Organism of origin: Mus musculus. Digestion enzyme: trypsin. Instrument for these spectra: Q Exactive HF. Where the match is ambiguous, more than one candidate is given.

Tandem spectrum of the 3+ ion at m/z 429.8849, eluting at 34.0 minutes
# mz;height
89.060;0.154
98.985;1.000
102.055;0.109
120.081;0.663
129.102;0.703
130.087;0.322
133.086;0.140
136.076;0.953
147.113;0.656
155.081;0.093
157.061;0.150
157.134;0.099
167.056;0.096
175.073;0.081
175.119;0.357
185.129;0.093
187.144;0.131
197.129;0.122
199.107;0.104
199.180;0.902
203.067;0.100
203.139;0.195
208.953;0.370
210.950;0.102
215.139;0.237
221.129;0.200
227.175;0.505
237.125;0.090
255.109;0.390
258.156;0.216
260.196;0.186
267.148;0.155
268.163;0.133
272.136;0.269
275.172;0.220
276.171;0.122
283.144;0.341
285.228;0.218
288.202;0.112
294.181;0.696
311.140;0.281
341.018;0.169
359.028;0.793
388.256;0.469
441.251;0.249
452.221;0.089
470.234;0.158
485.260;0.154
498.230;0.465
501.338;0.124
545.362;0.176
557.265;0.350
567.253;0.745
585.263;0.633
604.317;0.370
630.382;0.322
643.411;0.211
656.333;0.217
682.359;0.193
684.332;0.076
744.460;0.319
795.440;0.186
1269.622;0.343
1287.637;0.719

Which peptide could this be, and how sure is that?
  DRPESVYFFK (almost certain)

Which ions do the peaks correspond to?
- 102.06: immonium E
- 120.08: immonium F
- 129.10: y1-H2O
- 130.09: y1-NH3
- 136.08: immonium Y
- 147.11: y1
- 221.13: y3^2
- 255.11: b2-NH3
- 272.14: b2
- 276.17: y2-H2O
- 294.18: y2
- 441.25: y3
- 470.23: a4
- 498.23: b4
- 557.27: a5
- 567.25: b5-H2O
- 585.26: b5
- 604.32: y4
- 656.33: a6
- 684.33: b6
- 1287.64: precursor

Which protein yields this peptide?
Proteoglycan 4 (Prg4, Q9JM99), residues 903 to 912.

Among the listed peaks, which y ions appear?
y1, y2, y3 and y4.